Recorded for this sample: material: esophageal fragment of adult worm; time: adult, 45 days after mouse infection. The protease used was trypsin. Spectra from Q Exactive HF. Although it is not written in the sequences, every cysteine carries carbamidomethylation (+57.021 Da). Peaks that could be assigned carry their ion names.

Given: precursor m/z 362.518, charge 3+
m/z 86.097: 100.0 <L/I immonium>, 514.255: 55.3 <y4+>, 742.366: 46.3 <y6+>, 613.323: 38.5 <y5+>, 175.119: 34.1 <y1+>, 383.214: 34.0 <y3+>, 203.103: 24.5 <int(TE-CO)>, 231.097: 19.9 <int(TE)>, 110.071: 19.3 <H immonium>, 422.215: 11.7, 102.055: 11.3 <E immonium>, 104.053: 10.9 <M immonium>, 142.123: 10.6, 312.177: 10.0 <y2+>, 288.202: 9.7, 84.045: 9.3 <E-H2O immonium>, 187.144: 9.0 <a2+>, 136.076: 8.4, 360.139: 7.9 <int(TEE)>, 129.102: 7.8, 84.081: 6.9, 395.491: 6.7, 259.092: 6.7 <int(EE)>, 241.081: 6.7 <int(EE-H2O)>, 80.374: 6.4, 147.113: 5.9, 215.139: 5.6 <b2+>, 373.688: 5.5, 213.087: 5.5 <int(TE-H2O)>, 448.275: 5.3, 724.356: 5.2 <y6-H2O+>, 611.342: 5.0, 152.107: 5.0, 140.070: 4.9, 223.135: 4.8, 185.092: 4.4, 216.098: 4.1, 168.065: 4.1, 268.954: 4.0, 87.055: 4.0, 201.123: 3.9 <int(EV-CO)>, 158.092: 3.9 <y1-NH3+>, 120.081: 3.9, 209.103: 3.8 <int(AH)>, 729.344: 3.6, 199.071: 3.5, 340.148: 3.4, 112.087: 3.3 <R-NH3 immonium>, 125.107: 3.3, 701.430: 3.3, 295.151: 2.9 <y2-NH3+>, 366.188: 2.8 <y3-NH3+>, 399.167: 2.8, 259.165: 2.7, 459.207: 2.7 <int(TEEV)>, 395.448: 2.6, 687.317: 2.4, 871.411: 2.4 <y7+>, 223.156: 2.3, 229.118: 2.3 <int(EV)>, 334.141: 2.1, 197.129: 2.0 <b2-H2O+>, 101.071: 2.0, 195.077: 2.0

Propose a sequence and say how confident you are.
LTEEVMAHR - almost certain

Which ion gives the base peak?
The ion L/I immonium gives the peak at m/z 86.097; it corresponds to the immonium ion of leucine or isoleucine.